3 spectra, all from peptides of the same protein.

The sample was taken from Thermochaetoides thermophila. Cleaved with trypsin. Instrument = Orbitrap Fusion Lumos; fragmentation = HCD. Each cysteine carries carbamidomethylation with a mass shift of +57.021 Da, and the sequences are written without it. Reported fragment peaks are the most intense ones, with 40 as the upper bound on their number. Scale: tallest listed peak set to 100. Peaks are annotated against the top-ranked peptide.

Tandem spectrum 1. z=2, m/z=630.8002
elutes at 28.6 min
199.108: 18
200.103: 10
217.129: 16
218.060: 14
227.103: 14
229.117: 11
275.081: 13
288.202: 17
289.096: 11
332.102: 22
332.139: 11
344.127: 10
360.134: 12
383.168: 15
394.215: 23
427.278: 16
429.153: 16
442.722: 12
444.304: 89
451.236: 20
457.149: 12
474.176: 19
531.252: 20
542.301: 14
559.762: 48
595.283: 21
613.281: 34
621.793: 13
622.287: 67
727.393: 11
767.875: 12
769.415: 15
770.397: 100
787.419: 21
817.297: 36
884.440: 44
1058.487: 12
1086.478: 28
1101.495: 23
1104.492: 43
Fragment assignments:
m/z 444.304: y3
m/z 787.419: y6
m/z 394.215: y6²⁺
m/z 451.236: y7²⁺
m/z 531.252: y8²⁺
m/z 559.762: y9²⁺
m/z 595.283: y10²⁺
m/z 200.103: b3
m/z 360.134: b4
m/z 474.176: b5
m/z 817.297: b8
m/z 1086.478: b10
m/z 427.278: y3-NH3
m/z 542.301: y4-NH3
m/z 769.415: y6-H2O
m/z 770.397: y6-NH3
m/z 884.440: y7-NH3
m/z 442.722: y7-NH3²⁺
m/z 1101.495: y9-NH3
m/z 457.149: b5-NH3
m/z 332.139: a4
m/z 1058.487: a10
m/z 621.793: p-H2O²⁺
m/z 622.287: p-NH3²⁺
m/z 218.060: GC internal
m/z 229.117: DL internal
m/z 275.081: CN internal
m/z 289.096: AGC internal
m/z 332.102: GCN internal
m/z 344.127: PMD internal
m/z 429.153: GCNP internal
Matches:
  AAGCNPMDLRR	99%

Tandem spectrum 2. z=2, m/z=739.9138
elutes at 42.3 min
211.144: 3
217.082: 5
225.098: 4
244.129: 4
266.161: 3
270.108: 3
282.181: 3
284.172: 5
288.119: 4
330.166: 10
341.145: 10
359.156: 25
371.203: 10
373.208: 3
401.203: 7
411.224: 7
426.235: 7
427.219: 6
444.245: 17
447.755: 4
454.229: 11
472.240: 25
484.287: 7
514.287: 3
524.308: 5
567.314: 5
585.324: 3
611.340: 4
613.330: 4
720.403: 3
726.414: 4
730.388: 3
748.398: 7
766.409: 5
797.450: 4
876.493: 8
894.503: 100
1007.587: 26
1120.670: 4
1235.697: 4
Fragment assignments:
m/z 284.172: y2
m/z 371.203: y3
m/z 484.287: y4
m/z 613.330: y5
m/z 726.414: y6
m/z 797.450: y7
m/z 894.503: y8
m/z 447.755: y8²⁺
m/z 1007.587: y9
m/z 1120.670: y10
m/z 1235.697: y11
m/z 244.129: b3
m/z 359.156: b4
m/z 472.240: b5
m/z 585.324: b6
m/z 266.161: y2-H2O
m/z 876.493: y8-H2O
m/z 341.145: b4-H2O
m/z 454.229: b5-H2O
m/z 567.314: b6-H2O
m/z 444.245: a5
m/z 211.144: IP internal
m/z 217.082: TD internal
m/z 225.098: SH internal
m/z 270.108: ATD-H2O internal
m/z 282.181: IPA internal
m/z 288.119: ATD internal
m/z 330.166: TDI internal
m/z 401.203: ATDI internal
m/z 411.224: PALE internal
m/z 524.308: PALEI internal
m/z 611.340: PALEIS internal
Matches:
  AATDIIPALEISHK	99%

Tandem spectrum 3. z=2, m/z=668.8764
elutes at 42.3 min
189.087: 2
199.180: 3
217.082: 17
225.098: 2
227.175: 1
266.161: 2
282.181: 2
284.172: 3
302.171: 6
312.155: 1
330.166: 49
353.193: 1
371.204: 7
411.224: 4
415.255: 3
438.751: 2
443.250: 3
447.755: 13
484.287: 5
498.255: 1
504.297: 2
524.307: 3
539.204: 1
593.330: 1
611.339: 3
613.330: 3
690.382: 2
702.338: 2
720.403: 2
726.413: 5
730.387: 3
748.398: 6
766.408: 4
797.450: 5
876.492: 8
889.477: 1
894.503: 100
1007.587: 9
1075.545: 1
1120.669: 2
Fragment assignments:
m/z 284.172: y2
m/z 371.204: y3
m/z 484.287: y4
m/z 613.330: y5
m/z 726.413: y6
m/z 797.450: y7
m/z 894.503: y8
m/z 447.755: y8²⁺
m/z 1007.587: y9
m/z 504.297: y9²⁺
m/z 1120.669: y10
m/z 217.082: b2
m/z 330.166: b3
m/z 443.250: b4
m/z 611.339: b6
m/z 266.161: y2-H2O
m/z 353.193: y3-H2O
m/z 876.492: y8-H2O
m/z 438.751: y8-H2O²⁺
m/z 312.155: b3-H2O
m/z 593.330: b6-H2O
m/z 189.087: a2
m/z 302.171: a3
m/z 415.255: a4
m/z 199.180: II-CO internal
m/z 225.098: SH internal
m/z 227.175: II internal
m/z 282.181: IPA internal
m/z 411.224: PALE internal
m/z 524.307: PALEI internal
Matches:
  TDIIPALEISHK	99%

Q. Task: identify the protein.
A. Mitochondrial heat shock protein 60-like protein (CTHT_0006080, G0RYB3, Chaetomium thermophilum).

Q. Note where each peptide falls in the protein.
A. AAGCNPMDLRR (134-144), AATDIIPALEISHK (255-268), TDIIPALEISHK (257-268).

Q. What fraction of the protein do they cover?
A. 4% of the protein: 25 of 575 residues.